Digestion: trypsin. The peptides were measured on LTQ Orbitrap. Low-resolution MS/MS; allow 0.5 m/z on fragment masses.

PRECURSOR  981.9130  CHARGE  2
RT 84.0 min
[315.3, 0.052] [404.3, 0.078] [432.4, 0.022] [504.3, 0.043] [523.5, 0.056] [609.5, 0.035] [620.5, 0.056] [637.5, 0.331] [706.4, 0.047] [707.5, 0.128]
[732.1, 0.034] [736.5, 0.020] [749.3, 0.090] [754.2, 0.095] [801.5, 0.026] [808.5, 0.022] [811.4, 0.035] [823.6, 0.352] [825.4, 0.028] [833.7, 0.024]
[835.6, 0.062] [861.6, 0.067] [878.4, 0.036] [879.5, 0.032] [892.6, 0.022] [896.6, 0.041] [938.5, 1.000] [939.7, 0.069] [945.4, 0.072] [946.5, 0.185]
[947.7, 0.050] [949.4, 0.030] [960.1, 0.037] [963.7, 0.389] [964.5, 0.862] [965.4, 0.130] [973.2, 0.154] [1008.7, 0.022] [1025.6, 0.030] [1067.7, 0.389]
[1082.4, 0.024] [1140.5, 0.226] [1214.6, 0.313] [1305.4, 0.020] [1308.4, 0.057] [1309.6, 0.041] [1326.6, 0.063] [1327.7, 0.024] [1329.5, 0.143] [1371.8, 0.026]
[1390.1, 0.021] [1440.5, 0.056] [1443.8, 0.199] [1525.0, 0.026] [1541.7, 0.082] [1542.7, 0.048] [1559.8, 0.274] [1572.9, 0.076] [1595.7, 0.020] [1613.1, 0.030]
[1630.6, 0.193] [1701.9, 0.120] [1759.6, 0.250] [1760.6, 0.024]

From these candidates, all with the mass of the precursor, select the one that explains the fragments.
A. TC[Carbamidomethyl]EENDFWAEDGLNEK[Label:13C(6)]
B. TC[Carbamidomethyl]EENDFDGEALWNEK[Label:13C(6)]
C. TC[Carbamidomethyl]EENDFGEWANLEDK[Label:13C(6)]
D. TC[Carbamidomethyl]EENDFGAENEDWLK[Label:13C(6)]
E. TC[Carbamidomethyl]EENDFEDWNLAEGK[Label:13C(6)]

E fits best. Matched b and y ion counts: 9 for A, 8 for B, 9 for C, 9 for D and 16 for E.

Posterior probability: 99%
Fragment assignments:
y8 938.5
y9 1067.7
y7 823.6
y6 637.5
y10 1214.6
b9 1140.5
y12 1443.8
precursor-H2O++ 973.2
y11 1329.5
y14 1701.9
b6 749.3
y13 1572.9
b10 1326.6
b10-H2O 1308.4
y5 523.5
b11 1440.5
y6-NH3 620.5
b7 896.6
b7-H2O 878.4
b8 1025.6
b10 isotope 1327.7